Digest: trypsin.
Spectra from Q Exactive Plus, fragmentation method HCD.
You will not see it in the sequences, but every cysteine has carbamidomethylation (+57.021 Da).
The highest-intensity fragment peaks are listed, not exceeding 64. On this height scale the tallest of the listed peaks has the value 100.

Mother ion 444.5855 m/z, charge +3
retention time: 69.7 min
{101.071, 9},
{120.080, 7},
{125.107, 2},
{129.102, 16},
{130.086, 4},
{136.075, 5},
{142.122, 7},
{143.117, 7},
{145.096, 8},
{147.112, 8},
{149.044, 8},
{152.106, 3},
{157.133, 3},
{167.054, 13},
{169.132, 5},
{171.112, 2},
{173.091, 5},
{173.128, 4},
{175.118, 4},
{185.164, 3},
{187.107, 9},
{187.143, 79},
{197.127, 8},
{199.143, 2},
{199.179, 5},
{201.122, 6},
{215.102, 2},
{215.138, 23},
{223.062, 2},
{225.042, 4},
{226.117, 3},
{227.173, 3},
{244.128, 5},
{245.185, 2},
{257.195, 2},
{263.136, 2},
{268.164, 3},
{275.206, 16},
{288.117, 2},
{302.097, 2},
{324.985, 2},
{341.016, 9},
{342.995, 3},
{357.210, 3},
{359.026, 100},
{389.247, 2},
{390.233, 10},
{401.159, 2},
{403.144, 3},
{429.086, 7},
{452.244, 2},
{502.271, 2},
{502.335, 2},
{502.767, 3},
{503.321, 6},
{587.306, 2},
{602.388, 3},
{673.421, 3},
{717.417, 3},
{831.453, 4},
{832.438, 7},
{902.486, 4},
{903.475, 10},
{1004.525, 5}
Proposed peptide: TLLTADDVLN[+0.9840]KK
P(correct): 0.99
Formula: C58H102N14O21
Precursor error: +0.2 ppm
Precursor neutral mass: 1330.735 Da
Residues the ladder does not order: T1-L2
Ion assignments: {"129.102": "y1-18", "130.086": "y1-17", "147.112": "y1", "187.107": "y3-17^2", "187.143": "a2", "197.127": "b2-18", "215.138": "b2", "257.195": "y2-18", "275.206": "y2", "288.117": "TAD internal", "302.097": "ADD internal", "357.210": "LN[+0.9840]K internal", "390.233": "y3", "403.144": "TADD internal", "452.244": "y8^2", "502.767": "y9^2", "503.321": "y4", "602.388": "y5", "717.417": "y6", "832.438": "y7", "903.475": "y8", "1004.525": "y9"}